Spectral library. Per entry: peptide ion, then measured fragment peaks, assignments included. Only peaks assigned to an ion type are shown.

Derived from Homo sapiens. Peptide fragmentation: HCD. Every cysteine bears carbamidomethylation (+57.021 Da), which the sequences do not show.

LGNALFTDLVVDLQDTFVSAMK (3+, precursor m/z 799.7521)
1. 120.081|208 [F immonium]
2. 129.102|93 [y1-H2O]
3. 130.086|75 [y1-NH3]
4. 147.113|224 [y1]
5. 201.124|280 [int(DL-CO)]
6. 215.104|122 [int(VD)]
7. 229.119|164 [int(DL)]
8. 242.150|121 [int(LQ)]
9. 243.109|74 [int(GNA)]
10. 244.093|87 [int(QD)]
11. 278.154|190 [y2]
12. 285.156|161 [b3]
13. 314.171|88 [int(VVD)]
14. 330.166|113 [int(TDL)]
15. 339.167|146 [b4-NH3]
16. 346.139|102 [int(FTD-H2O)]
17. 349.192|195 [y3]
18. 356.193|269 [b4]
19. 357.174|108 [int(DLQ)]
20. 364.151|150 [int(FTD)]
21. 429.234|75 [int(TDLV)]
22. 436.223|759 [y4]
23. 441.284|113 [a5]
24. 452.251|126 [b5-NH3]
25. 469.277|198 [b5]
26. 477.233|102 [int(LFTD)]
27. 504.746|122 [y9-H2O 2+]
28. 535.292|366 [y5]
29. 599.322|178 [b6-NH3]
30. 616.345|145 [b6]
31. 682.360|385 [y6]
32. 700.371|89 [b7-NH3]
33. 783.407|426 [y7]
34. 814.411|119 [b8-H2O]
35. 815.399|112 [b8-NH3]
36. 832.419|386 [b8]
37. 880.424|104 [y8-H2O]
38. 898.434|999 [y8]
39. 927.492|151 [b9-H2O]
40. 928.484|257 [b9-NH3]
41. 945.505|420 [b9]
42. 1008.481|125 [y9-H2O]
43. 1009.472|382 [y9-NH3]
44. 1026.494|679 [y9]
45. 1044.574|393 [b10]
46. 1139.575|176 [y10]
47. 1143.633|98 [b11]
48. 1236.593|67 [y11-H2O]
49. 1237.581|106 [y11-NH3]
50. 1254.606|494 [y11]
51. 1258.674|221 [b12]
52. 1353.677|243 [y12]
Posterior probability: 99%

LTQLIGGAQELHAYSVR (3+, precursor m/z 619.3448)
1. 175.120|60 [y1]
2. 187.146|100 [a2]
3. 197.131|53 [b2-H2O]
4. 214.157|34 [int(QL-CO)]
5. 215.141|87 [b2]
6. 230.115|68 [int(TQ)]
7. 242.152|39 [int(QL)]
8. 325.189|144 [b3-H2O]
9. 343.200|189 [b3]
10. 428.288|45 [a4]
11. 456.284|212 [b4]
12. 543.275|39 [y9-NH3 2+]
13. 547.965|46 [y15 3+]
14. 548.299|78 [y15 3+ isotope]
15. 551.788|33 [y9 2+]
16. 569.368|70 [b5]
17. 581.649|43 [y16 3+]
18. 587.313|43 [y10 2+]
19. 595.324|50 [y5]
20. 613.341|77 [p-H2O 3+]
21. 615.820|153 [y11 2+]
22. 644.331|999 [y12 2+]
23. 700.873|493 [y13 2+]
24. 732.386|80 [y6]
25. 757.416|260 [y14 2+]
26. 757.917|318 [y14 2+ isotope]
27. 812.939|95 [y15-NH3 2+]
28. 821.448|153 [y15 2+]
29. 871.969|33 [y16 2+]
Posterior probability: 99%

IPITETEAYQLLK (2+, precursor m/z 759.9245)
1. 129.102|48 [y1-H2O]
2. 136.076|46 [Y immonium]
3. 147.113|129 [y1]
4. 183.149|641 [a2]
5. 211.144|659 [b2]
6. 215.139|37 [int(IT)]
7. 260.196|134 [y2]
8. 294.180|41 [int(PIT-H2O)]
9. 312.190|119 [int(PIT)]
10. 324.228|152 [b3]
11. 373.278|43 [y3]
12. 425.277|39 [b4]
13. 441.233|112 [int(PITE)]
14. 501.338|37 [y4]
15. 554.321|44 [b5]
16. 694.375|139 [y12-H2O 2+]
17. 703.382|745 [y12 2+]
18. 735.439|177 [y6]
19. 855.440|105 [b8]
20. 864.486|108 [y7]
21. 965.536|333 [y8]
22. 1094.575|278 [y9]
23. 1146.560|52 [b10]
24. 1177.620|39 [y10-H2O]
25. 1195.623|999 [y10]
26. 1308.707|272 [y11]
27. 1405.763|105 [y12]
Posterior probability: 99%

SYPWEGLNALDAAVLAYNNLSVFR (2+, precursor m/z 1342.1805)
1. 120.081|323 [F immonium]
2. 136.075|275 [Y immonium]
3. 175.119|298 [y1]
4. 223.108|119 [a2]
5. 256.145|277 [int(PW-CO)]
6. 284.139|598 [int(PW)]
7. 322.187|118 [y2]
8. 413.182|739 [int(PWE)]
9. 470.204|292 [int(PWEG)]
10. 508.291|389 [y4]
11. 583.288|217 [int(PWEGL)]
12. 697.331|116 [int(PWEGLN)]
13. 702.289|133 [b6-H2O]
14. 735.417|133 [y6]
15. 849.454|468 [y7]
16. 1012.521|761 [y8]
17. 1083.560|924 [y9]
18. 1196.641|999 [y10]
19. 1208.627|97 [y22-NH3 2+]
20. 1217.128|354 [y22 2+]
21. 1295.699|659 [y11]
22. 1299.621|86 [b12-H2O]
23. 1366.757|494 [y12]
24. 1420.757|90 [y13-NH3]
25. 1437.760|387 [y13]
26. 1552.804|615 [y14]
27. 1665.883|291 [y15]
28. 1736.909|116 [y16]
29. 1850.953|226 [y17]
30. 1964.036|129 [y18]
31. 2021.089|209 [y19]
Posterior probability: 99%